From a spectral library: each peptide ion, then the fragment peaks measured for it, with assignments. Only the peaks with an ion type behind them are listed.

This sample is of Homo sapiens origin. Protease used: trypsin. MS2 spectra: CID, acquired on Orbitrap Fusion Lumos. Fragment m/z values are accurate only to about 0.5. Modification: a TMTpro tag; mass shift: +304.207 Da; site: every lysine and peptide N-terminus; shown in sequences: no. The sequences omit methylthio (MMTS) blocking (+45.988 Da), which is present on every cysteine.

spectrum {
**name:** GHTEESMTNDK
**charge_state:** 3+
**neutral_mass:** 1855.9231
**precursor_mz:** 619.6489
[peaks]
365.2; 10 = b4²⁺
429.8; 28 = b5²⁺
451.3; 100 = y1
464.3; 21 = b6-H2O²⁺
473.2; 39 = b6²⁺
499.3; 7 = b2
529.8; 53 = b7-H2O²⁺
538.7; 16 = b7²⁺
548.3; 23 = y2-H2O
566.4; 41 = y2
567.3; 6 = y2+i
580.3; 42 = b8-H2O²⁺
589.3; 46 = b8²⁺
613.7; 74 = precursor-H2O³⁺
637.3; 18 = b9-H2O²⁺
646.4; 30 = b9²⁺
663.3; 13 = y3-NH3
680.3; 42 = y3
681.3; 8 = y3+i
704.0; 46 = b10²⁺
729.5; 5 = b4
764.4; 11 = y4-NH3
781.4; 33 = y4
782.4; 8 = y4+i
912.6; 6 = y5
999.5; 8 = y6
1076.5; 10 = b7
1110.5; 5 = y7-H2O
1128.5; 7 = y7
}
Estimated confidence: 99%

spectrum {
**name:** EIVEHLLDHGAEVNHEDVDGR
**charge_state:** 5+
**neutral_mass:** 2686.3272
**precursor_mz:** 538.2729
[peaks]
232.2; 51 = y2
347.2; 15 = y3
414.5; 13 = y11³⁺ or y7²⁺
434.3; 24 = b1
446.2; 18 = y4
456.9; 34 = b5²⁺
479.1; 56 = y13³⁺
513.3; 16 = b6²⁺
547.3; 36 = b2
548.4; 13 = b2+i
561.4; 100 = y5
562.3; 12 = y5+i
585.4; 21 = y10²⁺
621.0; 53 = y11²⁺
646.4; 23 = b3
649.4; 60 = y12²⁺
690.3; 18 = y6
695.9; 8 = b9²⁺
775.5; 22 = b4 or y14²⁺
824.6; 11 = b12²⁺
}
Estimated confidence: 99%

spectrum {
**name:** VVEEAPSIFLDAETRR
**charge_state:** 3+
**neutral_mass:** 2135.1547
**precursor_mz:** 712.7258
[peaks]
216.7; 11 = y3²⁺
316.9; 100 = y5²⁺ or b3²⁺
376.2; 11 = a1
404.3; 28 = b1
432.3; 11 = y3
544.3; 8 = y4-NH3
632.4; 44 = y5 or b3
653.0; 22 = y11²⁺
688.6; 75 = y12²⁺
695.4; 12 = b10²⁺
730.4; 8 = y6-NH3
753.1; 33 = b11²⁺ or y13²⁺
761.4; 39 = b4
762.4; 16 = b4+i
817.9; 18 = y14²⁺
832.5; 54 = b5
833.5; 14 = b5+i
843.5; 11 = y7-NH3
844.4; 8 = y7-NH3+i
867.0; 25 = y15²⁺
981.8; 58 = b15²⁺
998.6; 9 = b7-H2O
1007.4; 7 = y8
1016.6; 7 = b7
1504.8; 31 = y13 or b11
}
Estimated confidence: 99%

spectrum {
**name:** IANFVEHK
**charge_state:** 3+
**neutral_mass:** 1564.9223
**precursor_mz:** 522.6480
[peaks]
294.8; 76 = y2²⁺
359.2; 28 = y3²⁺
375.8; 15 = b4²⁺
408.8; 11 = y4²⁺
418.3; 8 = b1
425.4; 11 = b5²⁺
451.3; 100 = y1
452.3; 11 = y1+i
516.7; 86 = precursor-H2O³⁺
549.4; 7 = b7-H2O²⁺
558.4; 60 = b7²⁺
574.9; 7 = y7²⁺
588.4; 58 = y2
589.4; 9 = y2+i
603.4; 49 = b3
604.4; 9 = b3+i
699.4; 16 = y3-H2O
717.5; 47 = y3
718.5; 14 = y3+i
750.5; 62 = b4
751.4; 13 = b4+i
816.5; 5 = y4
849.5; 30 = b5
850.4; 11 = b5+i
978.5; 45 = b6
979.5; 20 = b6+i
}
Estimated confidence: 99%

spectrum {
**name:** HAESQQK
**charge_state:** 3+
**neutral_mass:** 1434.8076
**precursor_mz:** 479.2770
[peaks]
321.9; 17 = b3²⁺
365.3; 10 = b4²⁺
397.8; 12 = y4²⁺
420.4; 38 = b5-H2O²⁺
429.4; 29 = b5²⁺
442.4; 12 = b1
451.3; 45 = y1
452.3; 12 = y1+i
473.7; 100 = precursor-H2O³⁺
493.6; 32 = b6²⁺
513.4; 4 = b2
579.4; 24 = y2
580.3; 9 = y2+i
642.4; 13 = b3
643.5; 6 = b3+i
729.3; 4 = b4
857.4; 5 = b5
}
Estimated confidence: 99%

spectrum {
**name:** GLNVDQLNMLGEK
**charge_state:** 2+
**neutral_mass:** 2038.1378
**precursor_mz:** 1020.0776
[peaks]
451.4; 49 = y1
637.4; 91 = y3
803.5; 86 = b5
804.4; 28 = b5+i
881.4; 40 = y5
931.6; 49 = b6
995.5; 79 = y6
1010.9; 98 = precursor-H2O²⁺
1044.5; 56 = b7
1219.6; 26 = y8-NH3
1236.7; 100 = y8
1289.7; 56 = b9
1351.7; 37 = y9
1402.8; 91 = b10
1459.8; 27 = b11
1564.8; 28 = y11
}
Estimated confidence: 99%